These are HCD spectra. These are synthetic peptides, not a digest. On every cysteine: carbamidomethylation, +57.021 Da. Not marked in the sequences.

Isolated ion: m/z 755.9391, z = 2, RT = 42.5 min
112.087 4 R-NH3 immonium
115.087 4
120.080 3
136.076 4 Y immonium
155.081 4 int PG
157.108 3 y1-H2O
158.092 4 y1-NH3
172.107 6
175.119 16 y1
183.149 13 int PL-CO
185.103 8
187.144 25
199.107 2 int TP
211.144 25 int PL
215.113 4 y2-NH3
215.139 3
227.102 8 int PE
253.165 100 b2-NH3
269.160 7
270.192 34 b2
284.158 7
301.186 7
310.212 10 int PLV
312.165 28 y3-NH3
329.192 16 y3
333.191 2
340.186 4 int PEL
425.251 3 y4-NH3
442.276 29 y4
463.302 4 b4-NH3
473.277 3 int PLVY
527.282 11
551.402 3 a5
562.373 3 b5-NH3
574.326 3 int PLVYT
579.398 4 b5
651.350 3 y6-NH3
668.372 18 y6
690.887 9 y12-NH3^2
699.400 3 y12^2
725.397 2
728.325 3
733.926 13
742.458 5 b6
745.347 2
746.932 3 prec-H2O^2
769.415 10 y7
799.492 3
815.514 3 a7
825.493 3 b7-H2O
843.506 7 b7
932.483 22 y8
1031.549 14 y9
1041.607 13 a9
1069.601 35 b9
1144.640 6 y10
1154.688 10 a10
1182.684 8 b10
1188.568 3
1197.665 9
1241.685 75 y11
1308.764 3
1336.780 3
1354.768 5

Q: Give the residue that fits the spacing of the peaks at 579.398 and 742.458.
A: Here the gap is 163.060, a match for tyrosine (Y) with its residue mass of 163.063.

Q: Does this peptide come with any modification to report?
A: No, there is none to report.

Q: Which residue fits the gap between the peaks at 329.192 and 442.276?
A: The observed gap, 113.084, agrees with the residue mass of leucine or isoleucine (L/I), 113.084.

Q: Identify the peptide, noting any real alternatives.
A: LRPLVYTPELPGR
How sure: 99%

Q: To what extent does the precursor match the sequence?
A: Since the calculated m/z is 755.9407, the error works out to -2.1 ppm.